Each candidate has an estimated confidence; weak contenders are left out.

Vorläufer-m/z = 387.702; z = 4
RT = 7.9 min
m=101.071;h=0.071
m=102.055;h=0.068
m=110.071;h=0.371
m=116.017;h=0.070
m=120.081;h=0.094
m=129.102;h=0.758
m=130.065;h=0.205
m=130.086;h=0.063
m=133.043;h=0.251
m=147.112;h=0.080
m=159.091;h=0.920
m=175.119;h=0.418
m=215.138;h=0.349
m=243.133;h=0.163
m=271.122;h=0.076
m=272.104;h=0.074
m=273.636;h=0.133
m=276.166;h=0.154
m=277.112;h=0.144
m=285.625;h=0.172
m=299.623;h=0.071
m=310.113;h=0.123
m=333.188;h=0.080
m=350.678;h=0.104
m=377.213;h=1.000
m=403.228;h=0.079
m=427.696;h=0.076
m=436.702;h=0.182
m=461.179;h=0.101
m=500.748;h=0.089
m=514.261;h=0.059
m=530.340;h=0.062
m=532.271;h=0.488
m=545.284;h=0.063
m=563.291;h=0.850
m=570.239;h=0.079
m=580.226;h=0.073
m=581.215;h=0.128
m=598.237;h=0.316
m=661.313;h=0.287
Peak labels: y1 (175.119); y5-17(2+) (273.636); b9-18(2+) (427.696); b9(2+) (436.702); y5-18 (545.284); y5 (563.291); b7 (661.313)
Match: TGKTTGDPNIGLSMR
Confidence: likely, 75%
Other contenders: anything else - unlikely, 25%
Measured neutral mass: 1546.779 Da

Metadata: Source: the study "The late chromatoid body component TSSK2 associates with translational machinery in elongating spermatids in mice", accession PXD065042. The sample was taken from Mus musculus. The peptides result from digestion with trypsin. Data were collected with HCD fragmentation on Q Exactive HF.